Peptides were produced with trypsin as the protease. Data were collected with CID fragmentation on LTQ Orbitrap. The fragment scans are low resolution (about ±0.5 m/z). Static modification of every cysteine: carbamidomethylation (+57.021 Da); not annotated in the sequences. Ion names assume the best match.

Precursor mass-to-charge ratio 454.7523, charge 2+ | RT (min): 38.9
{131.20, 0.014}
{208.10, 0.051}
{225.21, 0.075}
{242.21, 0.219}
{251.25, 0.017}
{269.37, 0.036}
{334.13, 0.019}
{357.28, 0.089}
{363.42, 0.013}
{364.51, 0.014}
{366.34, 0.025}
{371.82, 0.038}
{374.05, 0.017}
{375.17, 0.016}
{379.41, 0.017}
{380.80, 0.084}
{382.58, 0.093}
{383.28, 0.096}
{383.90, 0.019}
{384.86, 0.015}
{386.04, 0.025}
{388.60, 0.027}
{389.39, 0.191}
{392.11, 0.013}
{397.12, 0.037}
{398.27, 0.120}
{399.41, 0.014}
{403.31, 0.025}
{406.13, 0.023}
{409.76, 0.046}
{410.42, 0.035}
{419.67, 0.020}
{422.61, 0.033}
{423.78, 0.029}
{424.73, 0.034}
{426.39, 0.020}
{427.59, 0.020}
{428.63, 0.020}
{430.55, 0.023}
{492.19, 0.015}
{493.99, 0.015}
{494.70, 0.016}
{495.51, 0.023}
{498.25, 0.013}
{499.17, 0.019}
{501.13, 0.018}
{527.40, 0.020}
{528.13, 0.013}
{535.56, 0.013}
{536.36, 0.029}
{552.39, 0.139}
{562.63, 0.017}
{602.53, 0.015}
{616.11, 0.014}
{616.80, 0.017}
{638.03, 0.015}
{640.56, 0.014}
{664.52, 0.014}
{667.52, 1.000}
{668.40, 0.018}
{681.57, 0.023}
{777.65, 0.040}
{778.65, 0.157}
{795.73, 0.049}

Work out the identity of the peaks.
667.52: y6
242.21: b2
389.39: b7 2+ or y7-H2O 2+
778.65: y7-NH3
552.39: y5
398.27: y7 2+
382.58: y3
357.28: b3
225.21: b2-NH3
795.73: y7
269.37: y2
495.51: y4
668.40: y6 M+1

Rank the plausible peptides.
LQDGLLHI
Confidence: 99%
Could also be: none found

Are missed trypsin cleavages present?
Zero missed sites.

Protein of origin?
Metalloproteinase inhibitor 1 (TIMP1, P01033), residues 112 to 119.